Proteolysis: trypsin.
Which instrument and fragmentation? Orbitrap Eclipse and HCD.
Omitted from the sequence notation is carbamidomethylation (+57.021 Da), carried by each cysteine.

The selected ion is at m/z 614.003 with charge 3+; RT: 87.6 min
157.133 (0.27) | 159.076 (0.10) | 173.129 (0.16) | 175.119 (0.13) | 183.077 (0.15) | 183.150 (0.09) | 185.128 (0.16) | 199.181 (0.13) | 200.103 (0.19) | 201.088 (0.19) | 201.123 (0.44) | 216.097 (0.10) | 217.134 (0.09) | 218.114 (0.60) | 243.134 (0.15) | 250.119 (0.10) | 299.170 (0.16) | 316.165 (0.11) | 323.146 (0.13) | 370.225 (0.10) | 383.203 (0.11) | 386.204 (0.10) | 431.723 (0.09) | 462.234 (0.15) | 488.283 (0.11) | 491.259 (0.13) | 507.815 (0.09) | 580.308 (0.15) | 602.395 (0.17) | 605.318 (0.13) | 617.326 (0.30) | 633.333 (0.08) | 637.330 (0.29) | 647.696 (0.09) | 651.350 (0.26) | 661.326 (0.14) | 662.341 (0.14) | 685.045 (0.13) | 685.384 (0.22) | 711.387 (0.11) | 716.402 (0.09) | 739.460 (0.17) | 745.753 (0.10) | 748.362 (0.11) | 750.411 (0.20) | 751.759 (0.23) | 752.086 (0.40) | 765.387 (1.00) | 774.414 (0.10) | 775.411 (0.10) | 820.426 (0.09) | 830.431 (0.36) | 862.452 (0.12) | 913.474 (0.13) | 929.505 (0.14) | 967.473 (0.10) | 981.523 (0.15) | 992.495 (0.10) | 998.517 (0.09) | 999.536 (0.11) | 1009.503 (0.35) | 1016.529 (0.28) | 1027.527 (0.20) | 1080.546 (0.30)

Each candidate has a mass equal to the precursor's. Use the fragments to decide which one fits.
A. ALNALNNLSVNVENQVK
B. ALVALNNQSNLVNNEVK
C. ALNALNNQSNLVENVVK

(A)
b and y ions with a match: 9 for A, 3 for B and 4 for C.

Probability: 0.99
Matched peaks: y(4) (488.283) | y(5) (617.326) | y(6) (716.402) | y(7) (830.431) | y(8) (929.505) | y(9) (1016.529) | b(2) (185.128) | b(3) (299.170) | b(7) (711.387) | y(9)-H2O (998.517) | b(6)-NH3 (580.308) | a(2) (157.133)
Probably co-isolated: VTNYIFDSLR/2 at m/z 614.32, with y(1) (175.119) | b(2) (201.123) | y(5) (637.330) | y(6) (750.411) | y(7) (913.474) | y(8) (1027.527)